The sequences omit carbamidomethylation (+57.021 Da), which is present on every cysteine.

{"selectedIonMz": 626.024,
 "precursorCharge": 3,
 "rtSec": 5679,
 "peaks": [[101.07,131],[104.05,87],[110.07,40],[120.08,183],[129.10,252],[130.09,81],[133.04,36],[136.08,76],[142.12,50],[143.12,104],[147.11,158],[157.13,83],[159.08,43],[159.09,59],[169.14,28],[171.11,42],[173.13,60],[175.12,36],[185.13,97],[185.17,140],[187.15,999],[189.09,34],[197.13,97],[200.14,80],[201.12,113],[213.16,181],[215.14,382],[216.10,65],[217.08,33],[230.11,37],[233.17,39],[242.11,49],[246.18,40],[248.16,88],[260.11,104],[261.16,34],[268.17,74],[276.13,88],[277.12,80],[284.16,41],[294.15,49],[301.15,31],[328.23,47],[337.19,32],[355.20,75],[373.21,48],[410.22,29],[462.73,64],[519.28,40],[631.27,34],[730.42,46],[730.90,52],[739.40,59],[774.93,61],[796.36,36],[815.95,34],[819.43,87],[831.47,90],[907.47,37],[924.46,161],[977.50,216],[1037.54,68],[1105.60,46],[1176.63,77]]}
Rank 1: TILASTIAKPFQEEVTK (confidence 0.99)
Modified residues: none; Molecular formula: C85H142N20O27; Calculated monoisotopic mass: 1875.0353 Da; Bonds covered: 8 of 16; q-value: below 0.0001; Protein: Methylenetetrahydrofolate dehydrogenase [NAD(+)] (CAALFM_C404720WA, A0A1D8PM44); Location: 8-24; Organism: Candida albicans; Neutral mass: 1875.050 Da
Fragment assignments: 147.11: y1 | 248.16: y2 | 977.50: y8 | 1105.60: y9 | 1176.63: y10 | 739.40: y13++ | 774.93: y14++ | 831.47: y15++ | 215.14: b2 | 328.23: b3 | 129.10: y1-H2O | 130.09: y1-NH3 | 197.13: b2-H2O | 187.15: a2 | 157.13: internal LA-CO | 159.08: internal AS | 173.13: internal VT-CO | 185.13: internal LA | 189.09: internal ST | 200.14: internal AK | 201.12: internal VT | 276.13: internal FQ | 373.21: internal LAST | 631.27: internal PFQEE | 101.07: imm Q | 120.08: imm F

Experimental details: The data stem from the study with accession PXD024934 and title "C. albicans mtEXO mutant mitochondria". Sample origin: Candida albicans. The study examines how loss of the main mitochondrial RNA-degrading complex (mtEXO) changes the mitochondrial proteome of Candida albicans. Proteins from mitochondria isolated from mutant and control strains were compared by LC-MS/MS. Isolated mitochondria; filter-aided sample preparation with trypsin digestion on 30 kDa spin filters; LC-MS/MS on an LTQ Orbitrap Elite. Recorded for this sample: material: isolated mitochondria; extract: FASP trypsin digest. Proteolysis was carried out with trypsin. For these measurements the instrument was LTQ Orbitrap Elite and fragmentation was done by HCD.